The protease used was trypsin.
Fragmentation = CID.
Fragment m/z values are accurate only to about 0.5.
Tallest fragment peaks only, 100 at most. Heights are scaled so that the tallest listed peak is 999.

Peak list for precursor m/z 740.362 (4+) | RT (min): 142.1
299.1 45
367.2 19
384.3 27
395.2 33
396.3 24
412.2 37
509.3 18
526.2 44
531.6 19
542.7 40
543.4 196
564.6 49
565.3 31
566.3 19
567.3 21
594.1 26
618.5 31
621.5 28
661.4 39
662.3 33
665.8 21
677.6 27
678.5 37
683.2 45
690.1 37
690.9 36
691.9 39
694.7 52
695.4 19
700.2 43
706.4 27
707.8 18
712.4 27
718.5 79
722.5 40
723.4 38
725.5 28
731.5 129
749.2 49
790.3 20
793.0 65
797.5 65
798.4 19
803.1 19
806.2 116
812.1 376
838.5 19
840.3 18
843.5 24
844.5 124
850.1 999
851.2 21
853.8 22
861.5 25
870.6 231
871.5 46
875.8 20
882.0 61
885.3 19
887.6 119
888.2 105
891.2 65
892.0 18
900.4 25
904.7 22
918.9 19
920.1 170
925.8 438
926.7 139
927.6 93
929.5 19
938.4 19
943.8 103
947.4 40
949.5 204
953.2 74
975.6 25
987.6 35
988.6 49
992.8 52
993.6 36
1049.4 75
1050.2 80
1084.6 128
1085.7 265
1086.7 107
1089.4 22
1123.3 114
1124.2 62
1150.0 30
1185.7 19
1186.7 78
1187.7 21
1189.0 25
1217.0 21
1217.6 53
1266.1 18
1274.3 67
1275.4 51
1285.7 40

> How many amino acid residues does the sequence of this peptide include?
25 residues long.

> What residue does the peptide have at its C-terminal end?
Arginine, i.e. R.

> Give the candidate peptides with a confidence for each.
IANINGMFNMLEQQIIHSQDMAHFR (very high)

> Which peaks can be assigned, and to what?
  850.1 y21+++
  925.8 y23+++
  812.1 y20+++
  870.6 y14++
  949.5 y24+++
  844.5 b8-NH3+
  887.6 y22+++ or y7-NH3+
  806.2 y13++
  1123.3 y18++
  299.1 b3+
  526.2 b5+
  661.4 y5+
  412.2 b4+
  395.2 b4-NH3+
  1217.0 y20++

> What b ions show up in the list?
b3, b4 and b5.